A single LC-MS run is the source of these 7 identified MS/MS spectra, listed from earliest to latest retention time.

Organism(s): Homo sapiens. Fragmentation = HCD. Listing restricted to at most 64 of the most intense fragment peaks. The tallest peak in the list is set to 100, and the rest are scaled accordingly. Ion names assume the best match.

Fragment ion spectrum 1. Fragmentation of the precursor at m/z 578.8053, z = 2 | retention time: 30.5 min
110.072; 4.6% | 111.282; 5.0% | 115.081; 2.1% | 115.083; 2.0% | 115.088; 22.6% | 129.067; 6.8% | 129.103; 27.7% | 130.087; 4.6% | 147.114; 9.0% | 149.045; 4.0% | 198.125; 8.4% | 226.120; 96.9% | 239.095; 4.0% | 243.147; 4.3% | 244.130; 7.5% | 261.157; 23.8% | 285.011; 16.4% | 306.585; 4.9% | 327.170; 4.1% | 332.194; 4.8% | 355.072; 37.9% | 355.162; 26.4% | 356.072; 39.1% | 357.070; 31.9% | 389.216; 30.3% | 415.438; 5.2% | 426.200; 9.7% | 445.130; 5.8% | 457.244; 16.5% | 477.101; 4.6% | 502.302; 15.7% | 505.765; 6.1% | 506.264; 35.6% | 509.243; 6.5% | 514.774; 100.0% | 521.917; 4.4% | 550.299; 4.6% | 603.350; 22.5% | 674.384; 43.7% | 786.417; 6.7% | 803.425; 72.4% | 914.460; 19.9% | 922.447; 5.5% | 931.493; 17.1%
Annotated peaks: 147.114 y1 +K | 261.157 y2 +N | 332.194 y3 +A | 389.216 y4 +G | 502.302 y5 +L | 603.350 y6 +T | 674.384 y7 +A | 803.425 y8 +E | 931.493 y9 +Q | 514.774 y10^2 +P | 550.299 y11^2 +A | 129.067 b2 +GA | 226.120 b3 +P | 129.103 y1-18 | 130.087 y1-17 | 243.147 y2-18 | 244.130 y2-17 | 914.460 y9-17 | 457.244 y9-18^2 | 505.765 y10-18^2 | 506.264 y10-17^2 | 198.125 a3 | 355.162 internal PQE | 426.200 internal APQE
Sequences that fit: {"GAPQEATLGANK": "99%"}
Modifications: none

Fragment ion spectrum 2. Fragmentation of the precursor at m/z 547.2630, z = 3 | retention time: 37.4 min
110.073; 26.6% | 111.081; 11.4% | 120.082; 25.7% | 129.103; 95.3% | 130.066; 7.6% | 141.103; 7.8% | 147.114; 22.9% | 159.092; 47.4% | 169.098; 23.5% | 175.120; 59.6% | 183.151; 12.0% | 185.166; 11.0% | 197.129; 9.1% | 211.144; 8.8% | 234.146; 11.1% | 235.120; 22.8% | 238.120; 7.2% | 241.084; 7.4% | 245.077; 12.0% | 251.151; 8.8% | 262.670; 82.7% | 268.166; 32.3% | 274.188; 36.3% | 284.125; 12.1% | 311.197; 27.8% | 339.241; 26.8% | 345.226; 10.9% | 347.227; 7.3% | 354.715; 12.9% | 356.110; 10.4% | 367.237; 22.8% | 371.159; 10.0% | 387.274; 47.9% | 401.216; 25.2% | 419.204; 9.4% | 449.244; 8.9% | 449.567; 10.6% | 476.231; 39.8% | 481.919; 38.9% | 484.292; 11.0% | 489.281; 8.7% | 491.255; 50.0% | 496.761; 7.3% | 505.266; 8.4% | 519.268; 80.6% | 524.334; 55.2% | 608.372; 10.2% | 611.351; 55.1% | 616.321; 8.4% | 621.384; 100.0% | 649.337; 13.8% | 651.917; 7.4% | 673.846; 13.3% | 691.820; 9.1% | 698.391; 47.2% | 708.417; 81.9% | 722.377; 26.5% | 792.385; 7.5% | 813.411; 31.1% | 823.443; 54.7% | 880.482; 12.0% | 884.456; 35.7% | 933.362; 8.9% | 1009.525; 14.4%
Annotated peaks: 175.120 y1 +R | 274.188 y2 +V | 387.274 y3 +I | 524.334 y4 +H | 262.670 y4^2 | 621.384 y5 +P | 311.197 y5^2 | 708.417 y6 +S | 354.715 y6^2 | 823.443 y7 +D | 1009.525 y8 +W | 505.266 y8^2 | 691.820 y11^2 +EDE | 235.120 internal PH | 245.077 internal ED | 251.151 internal HI | 110.073 Imm-H | 159.092 Imm-W
Sequences that fit: {"KEEDEWDSPHIVR": "99%"}
Modifications: none

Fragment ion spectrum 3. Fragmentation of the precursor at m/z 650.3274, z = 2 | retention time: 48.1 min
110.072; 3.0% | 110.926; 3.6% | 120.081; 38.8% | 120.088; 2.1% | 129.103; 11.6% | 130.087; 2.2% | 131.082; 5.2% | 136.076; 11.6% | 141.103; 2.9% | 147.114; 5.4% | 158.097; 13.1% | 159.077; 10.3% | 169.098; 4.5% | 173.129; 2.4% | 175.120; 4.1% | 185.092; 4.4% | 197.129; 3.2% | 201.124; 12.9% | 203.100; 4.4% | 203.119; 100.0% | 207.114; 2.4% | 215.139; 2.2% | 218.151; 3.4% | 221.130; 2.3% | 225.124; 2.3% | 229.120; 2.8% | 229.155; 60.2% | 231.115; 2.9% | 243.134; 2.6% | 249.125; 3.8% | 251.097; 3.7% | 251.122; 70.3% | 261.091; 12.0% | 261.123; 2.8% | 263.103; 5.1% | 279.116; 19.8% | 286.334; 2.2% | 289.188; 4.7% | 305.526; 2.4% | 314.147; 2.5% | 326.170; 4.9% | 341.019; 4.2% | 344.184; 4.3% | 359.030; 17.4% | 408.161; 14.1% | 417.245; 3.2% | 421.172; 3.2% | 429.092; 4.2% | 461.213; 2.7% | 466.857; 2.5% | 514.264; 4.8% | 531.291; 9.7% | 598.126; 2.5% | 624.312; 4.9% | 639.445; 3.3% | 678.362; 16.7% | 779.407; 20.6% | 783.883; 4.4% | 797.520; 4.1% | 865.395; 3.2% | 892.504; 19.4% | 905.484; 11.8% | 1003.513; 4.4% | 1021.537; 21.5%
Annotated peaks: 147.114 y1 +K | 218.151 y2 +A | 289.188 y3 +A | 417.245 y4 +Q | 531.291 y5 +N | 678.362 y6 +F | 779.407 y7 +T | 1021.537 y9 +EL | 279.116 b2 +FM | 408.161 b3 +E | 129.103 y1-18 | 130.087 y1-17 | 201.124 y2-17 | 514.264 y5-17 | 865.395 b7-18 | 251.122 a2 | 197.129 internal LT-18 | 215.139 internal LT | 221.130 internal TF-28 | 225.124 internal EL-18 | 231.115 internal TF-18 | 243.134 internal EL | 249.125 internal TF | 261.091 internal ME | 314.147 internal NQA | 326.170 internal ELT-18 | 344.184 internal ELT | 120.081 Imm-F
Sequences that fit: {"FMELTFNQAAK": "99%"}
Modifications: none

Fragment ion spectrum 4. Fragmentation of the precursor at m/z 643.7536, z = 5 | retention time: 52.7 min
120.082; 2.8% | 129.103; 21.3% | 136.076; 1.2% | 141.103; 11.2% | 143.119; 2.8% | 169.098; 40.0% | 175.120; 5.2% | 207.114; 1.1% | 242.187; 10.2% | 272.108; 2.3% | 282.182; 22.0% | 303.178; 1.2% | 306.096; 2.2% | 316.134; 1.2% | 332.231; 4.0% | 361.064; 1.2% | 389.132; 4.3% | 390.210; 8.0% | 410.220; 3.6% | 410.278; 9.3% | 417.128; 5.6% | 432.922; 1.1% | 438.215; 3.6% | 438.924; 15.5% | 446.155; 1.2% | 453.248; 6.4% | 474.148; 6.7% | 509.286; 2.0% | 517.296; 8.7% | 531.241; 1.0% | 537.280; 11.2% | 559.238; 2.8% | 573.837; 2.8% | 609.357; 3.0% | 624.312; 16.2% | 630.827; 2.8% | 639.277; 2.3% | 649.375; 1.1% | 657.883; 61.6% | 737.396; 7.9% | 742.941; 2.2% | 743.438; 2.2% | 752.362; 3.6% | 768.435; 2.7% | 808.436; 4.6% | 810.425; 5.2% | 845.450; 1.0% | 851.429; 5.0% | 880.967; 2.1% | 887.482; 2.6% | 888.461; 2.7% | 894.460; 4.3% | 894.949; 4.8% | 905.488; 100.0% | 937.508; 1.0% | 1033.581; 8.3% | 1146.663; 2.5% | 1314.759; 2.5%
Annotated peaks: 175.120 y1 +R | 303.178 y2 +Q | 390.210 y3 +S | 537.280 y4 +F | 624.312 y5 +S | 737.396 y6 +L | 808.436 y7 +A | 905.488 y8 +P | 453.248 y8^2 | 1033.581 y9 +K | 517.296 y9^2 | 1146.663 y10 +I | 573.837 y10^2 | 609.357 y11^2 +A | 1314.759 y12 +P | 657.883 y12^2 | 438.924 y12^3 | 742.941 y14^2 +GI | 887.482 y8-18 | 888.461 y8-17 | 649.375 y12-17^2 | 129.103 a1 | 141.103 internal PA-28 | 169.098 internal PA | 242.187 internal IK | 282.182 internal IPA | 410.278 internal PAIK | 120.082 Imm-F | 743.438 y14^2+i
Sequences that fit: {"(carb)-LSLTLSLVLLGSSWGC(cam)GIPAIKPALSFSQR": "90%"}
Modifications: carbamylation on the N-terminus and carbamidomethylation on C16

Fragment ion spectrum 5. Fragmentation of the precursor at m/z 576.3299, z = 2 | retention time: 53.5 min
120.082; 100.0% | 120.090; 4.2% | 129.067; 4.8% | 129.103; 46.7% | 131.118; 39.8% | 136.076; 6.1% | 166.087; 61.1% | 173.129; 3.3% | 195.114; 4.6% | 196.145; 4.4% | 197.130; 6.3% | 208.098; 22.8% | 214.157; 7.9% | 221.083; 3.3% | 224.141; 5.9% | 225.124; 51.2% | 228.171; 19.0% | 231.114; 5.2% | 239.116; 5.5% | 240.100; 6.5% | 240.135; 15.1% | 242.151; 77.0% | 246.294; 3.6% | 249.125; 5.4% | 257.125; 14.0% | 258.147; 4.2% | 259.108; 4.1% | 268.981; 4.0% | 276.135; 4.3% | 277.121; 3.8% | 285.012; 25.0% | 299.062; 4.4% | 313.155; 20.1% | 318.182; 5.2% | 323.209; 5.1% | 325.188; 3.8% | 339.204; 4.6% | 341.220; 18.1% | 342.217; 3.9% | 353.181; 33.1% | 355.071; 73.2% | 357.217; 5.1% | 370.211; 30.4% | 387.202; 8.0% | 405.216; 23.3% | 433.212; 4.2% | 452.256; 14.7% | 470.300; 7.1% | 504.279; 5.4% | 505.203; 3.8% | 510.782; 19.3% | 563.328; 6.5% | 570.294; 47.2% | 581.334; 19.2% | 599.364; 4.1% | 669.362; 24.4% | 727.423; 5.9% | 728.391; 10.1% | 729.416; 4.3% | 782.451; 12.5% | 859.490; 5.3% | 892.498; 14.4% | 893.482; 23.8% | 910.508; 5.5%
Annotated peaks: 166.087 y1 +F | 313.155 y2 +F | 570.294 y4 +KE | 669.362 y5 +V | 782.451 y6 +L | 910.508 y7 +Q | 242.151 b2 +IQ | 370.211 b3 +Q | 892.498 y7-18 | 893.482 y7-17 | 510.782 y8-18^2 | 224.141 b2-18 | 225.124 b2-17 | 353.181 b3-17 | 214.157 a2 | 342.217 a3 | 228.171 internal VK | 240.135 internal KE-18 | 249.125 internal EF-28 | 257.125 internal QQ | 258.147 internal KE | 259.108 internal EF-18 | 277.121 internal EF | 339.204 internal VKE-18 | 341.220 internal QLV | 357.217 internal VKE | 387.202 internal KEF-18 | 405.216 internal KEF | 470.300 internal LVKE | 120.082 Imm-F
Sequences that fit: {"IQQLVKEFF": "99%"}
Modifications: none

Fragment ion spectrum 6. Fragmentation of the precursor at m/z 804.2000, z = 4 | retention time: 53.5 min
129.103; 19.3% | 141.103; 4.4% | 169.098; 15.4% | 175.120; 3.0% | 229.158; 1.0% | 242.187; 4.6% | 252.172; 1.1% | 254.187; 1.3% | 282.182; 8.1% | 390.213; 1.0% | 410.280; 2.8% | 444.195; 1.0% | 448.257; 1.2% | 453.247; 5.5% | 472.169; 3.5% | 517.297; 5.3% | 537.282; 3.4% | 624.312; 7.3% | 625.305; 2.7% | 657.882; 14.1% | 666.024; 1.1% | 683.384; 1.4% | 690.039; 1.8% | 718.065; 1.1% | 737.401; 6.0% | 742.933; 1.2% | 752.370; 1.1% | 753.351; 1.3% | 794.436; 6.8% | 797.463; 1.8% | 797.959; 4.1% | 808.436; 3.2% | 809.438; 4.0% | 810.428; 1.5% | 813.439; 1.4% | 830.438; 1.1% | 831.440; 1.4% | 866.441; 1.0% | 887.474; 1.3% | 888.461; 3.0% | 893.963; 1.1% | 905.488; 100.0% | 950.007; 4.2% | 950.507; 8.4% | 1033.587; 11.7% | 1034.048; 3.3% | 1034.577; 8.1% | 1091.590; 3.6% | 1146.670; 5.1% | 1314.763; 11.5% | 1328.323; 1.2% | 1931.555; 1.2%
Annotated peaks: 175.120 y1 +R | 390.213 y3 +SQ | 537.282 y4 +F | 624.312 y5 +S | 737.401 y6 +L | 808.436 y7 +A | 905.488 y8 +P | 453.247 y8^2 | 1033.587 y9 +K | 517.297 y9^2 | 1146.670 y10 +I | 1314.763 y12 +PA | 657.882 y12^2 | 742.933 y14^2 +GI | 887.474 y8-18 | 888.461 y8-17 | 141.103 internal PA-28 | 169.098 internal PA | 242.187 internal IK | 282.182 internal IPA | 410.280 internal PAIK
Sequences that fit: {"(ac)-LSLTLSLVLLGSSWGC(cam)GIPAIKPALSFSQR": "90%"}
Modifications: acetylation on the N-terminus and carbamidomethylation on C16

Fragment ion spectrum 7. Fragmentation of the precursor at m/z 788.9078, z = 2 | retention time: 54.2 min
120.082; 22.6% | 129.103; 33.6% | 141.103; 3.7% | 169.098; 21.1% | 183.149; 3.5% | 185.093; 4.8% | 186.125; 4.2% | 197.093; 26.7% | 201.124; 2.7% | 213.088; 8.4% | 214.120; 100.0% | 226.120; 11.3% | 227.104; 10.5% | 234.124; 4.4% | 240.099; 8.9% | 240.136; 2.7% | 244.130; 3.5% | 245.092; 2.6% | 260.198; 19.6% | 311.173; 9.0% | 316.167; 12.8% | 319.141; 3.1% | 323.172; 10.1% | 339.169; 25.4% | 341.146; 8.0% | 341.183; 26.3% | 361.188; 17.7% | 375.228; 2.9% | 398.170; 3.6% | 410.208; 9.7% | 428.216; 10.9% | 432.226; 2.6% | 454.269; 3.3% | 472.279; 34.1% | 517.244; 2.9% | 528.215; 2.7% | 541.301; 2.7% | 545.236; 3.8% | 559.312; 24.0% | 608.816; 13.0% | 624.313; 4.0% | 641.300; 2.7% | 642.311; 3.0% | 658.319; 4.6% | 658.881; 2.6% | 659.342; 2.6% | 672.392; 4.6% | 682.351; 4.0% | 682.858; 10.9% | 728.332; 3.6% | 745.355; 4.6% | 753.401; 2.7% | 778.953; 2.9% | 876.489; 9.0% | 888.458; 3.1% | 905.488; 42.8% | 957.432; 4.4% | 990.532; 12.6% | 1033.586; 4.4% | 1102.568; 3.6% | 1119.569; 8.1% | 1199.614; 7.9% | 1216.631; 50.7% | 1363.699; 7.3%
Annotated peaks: 260.198 y2 +KL | 375.228 y3 +D | 472.279 y4 +P | 559.312 y5 +S | 672.392 y6 +L | 876.489 y8 +GF | 990.532 y9 +N | 1119.569 y10 +E | 1216.631 y11 +P | 608.816 y11^2 | 1363.699 y12 +F | 682.351 y12^2 | 214.120 b2 +VN | 361.188 b3 +F | 454.269 y4-18 | 541.301 y5-18 | 1199.614 y11-17 | 197.093 b2-17 | 186.125 a2 | 185.093 internal SP | 201.124 internal LS | 213.088 internal PD | 227.104 internal PE | 244.130 internal DK | 319.141 internal NGF | 341.146 internal PEN | 341.183 internal PDK | 398.170 internal PENG | 428.216 internal SPDK | 432.226 internal NGFL | 545.236 internal PENGF | 658.319 internal PENGFL | 120.082 Imm-F
Sequences that fit: {"VNFPENGFLSPDKL": "99%"}
Modifications: none